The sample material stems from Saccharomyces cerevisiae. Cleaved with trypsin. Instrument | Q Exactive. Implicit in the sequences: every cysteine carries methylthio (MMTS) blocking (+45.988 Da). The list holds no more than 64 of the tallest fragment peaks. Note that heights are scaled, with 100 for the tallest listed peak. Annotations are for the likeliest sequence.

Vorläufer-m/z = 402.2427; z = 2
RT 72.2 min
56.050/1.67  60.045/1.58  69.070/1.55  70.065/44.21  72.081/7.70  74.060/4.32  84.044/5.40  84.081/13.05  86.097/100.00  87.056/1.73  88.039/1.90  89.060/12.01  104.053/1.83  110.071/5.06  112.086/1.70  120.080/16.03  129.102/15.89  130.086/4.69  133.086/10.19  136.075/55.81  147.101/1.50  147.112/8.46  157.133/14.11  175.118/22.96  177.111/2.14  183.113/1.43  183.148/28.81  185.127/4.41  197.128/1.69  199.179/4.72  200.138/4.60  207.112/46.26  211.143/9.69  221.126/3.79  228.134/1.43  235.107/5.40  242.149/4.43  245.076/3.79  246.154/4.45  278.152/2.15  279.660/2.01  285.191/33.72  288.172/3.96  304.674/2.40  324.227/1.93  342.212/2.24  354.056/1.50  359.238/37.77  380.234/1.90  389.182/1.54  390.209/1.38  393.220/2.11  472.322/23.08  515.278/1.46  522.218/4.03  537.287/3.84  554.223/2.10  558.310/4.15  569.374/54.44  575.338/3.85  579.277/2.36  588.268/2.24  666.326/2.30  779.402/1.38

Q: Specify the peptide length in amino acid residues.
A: 7 residues in total.

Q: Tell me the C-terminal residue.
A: R, that is, arginine.

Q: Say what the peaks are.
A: 175.118 -> y1; 246.154 -> y2; 359.238 -> y3; 472.322 -> y4; 569.374 -> y5; 285.191 -> y5++; 235.107 -> b2; 342.212 -> y3-NH3; 207.112 -> a2; 157.133 -> internal-LA-CO; 183.148 -> internal-PI-CO; 185.127 -> internal-LA; 211.143 -> internal-PI; 324.227 -> internal-PIL; 70.065 -> Imm-P; 86.097 -> Imm-L/I; 112.086 -> Imm-R-NH3; 136.075 -> Imm-Y

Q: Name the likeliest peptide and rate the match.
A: AYPILAR
Match confidence: 0.99

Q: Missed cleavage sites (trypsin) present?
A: None.

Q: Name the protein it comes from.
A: Assembly chaperone of RPL4 (ACL4, Q03771), residues 61 to 67.

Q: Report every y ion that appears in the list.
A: y1, y2, y3, y4 and y5.